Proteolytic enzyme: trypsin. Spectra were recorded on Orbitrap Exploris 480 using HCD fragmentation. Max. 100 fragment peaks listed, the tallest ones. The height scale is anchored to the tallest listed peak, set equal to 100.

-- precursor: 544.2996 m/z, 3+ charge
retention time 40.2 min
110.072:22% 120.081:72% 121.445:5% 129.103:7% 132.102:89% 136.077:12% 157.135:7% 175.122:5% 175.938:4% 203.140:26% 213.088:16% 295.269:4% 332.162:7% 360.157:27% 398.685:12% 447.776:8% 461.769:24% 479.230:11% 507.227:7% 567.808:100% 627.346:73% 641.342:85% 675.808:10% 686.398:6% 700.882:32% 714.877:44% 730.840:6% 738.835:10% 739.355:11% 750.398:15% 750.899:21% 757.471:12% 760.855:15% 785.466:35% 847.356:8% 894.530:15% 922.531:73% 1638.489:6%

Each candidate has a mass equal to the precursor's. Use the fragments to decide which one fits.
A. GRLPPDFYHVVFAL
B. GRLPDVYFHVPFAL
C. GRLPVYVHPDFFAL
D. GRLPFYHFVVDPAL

C: GRLPVYVHPDFFAL.

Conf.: confident
Explained peaks: 567.808 b10 2+, 132.102 y1, 641.342 b11 2+, 922.531 b8, 120.081 immonium F, 714.877 b12 2+, 785.466 b7, 360.157 internal-PDF, 203.140 y2, 461.769 b8 2+, 110.072 immonium H, 750.899 b13 2+ isotope, 213.088 internal-PD, 894.530 a8, 750.398 b13 2+, 136.077 immonium Y, 757.471 a7, 507.227 internal-PDFF, 686.398 b6